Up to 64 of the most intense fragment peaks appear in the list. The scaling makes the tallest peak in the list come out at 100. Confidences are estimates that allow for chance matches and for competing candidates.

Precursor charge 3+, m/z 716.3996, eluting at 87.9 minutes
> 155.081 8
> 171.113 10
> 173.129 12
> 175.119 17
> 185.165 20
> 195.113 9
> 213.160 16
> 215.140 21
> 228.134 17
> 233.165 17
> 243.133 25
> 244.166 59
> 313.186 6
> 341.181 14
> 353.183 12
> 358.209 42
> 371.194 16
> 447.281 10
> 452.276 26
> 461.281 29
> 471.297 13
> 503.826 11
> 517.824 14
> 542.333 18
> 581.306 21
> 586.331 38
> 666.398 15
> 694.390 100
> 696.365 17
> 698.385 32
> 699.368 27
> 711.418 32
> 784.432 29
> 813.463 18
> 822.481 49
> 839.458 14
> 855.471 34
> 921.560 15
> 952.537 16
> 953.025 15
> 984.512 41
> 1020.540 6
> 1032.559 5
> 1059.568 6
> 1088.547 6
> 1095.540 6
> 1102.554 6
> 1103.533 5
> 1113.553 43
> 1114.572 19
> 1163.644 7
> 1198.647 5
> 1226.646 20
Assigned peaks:
244.166  y2 +PK
358.209  y3 +N
471.297  y4 +I
542.333  y5 +A
784.432  y7 +NQ
855.471  y8 +A
984.512  y9 +E
1113.553  y10 +E
1226.646  y11 +L
581.306  b5
694.390  b6 +I
822.481  b7 +K
921.560  b8 +V
461.281  b8 2+
517.824  b9 2+ +L
341.181  y3-NH3
1095.540  y10-H2O
452.276  b8-H2O 2+
155.081  a2
666.398  a6
185.165  internal-VL-CO
213.160  internal-VL
215.140  internal-EL-CO
228.134  internal-IN
243.133  internal-EL
313.186  internal-QAI
Candidate: (pyro)-QARELIKVLEEANQAINPK, 99%
Modified residues: cyclisation to pyroglutamate on the N-terminus | Formula: C94H159N27O30 | Explained intensity: 64% | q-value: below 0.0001 | Source protein: Probable ATP-dependent RNA helicase DDX17 (Ddx17, Q501J6) | Protein positions: 450-468 | Order not fixed by the main ion series: Q1-L5, N13-Q14, P18-K19

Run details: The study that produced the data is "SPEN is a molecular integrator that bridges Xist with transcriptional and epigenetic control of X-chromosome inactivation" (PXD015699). The biological source of the sample is Mus musculus. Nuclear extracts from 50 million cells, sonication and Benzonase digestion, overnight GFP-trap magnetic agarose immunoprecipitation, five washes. Proteins were subjected to digestion with trypsin. Tandem mass spectra were obtained on Q Exactive HF-X by means of HCD fragmentation.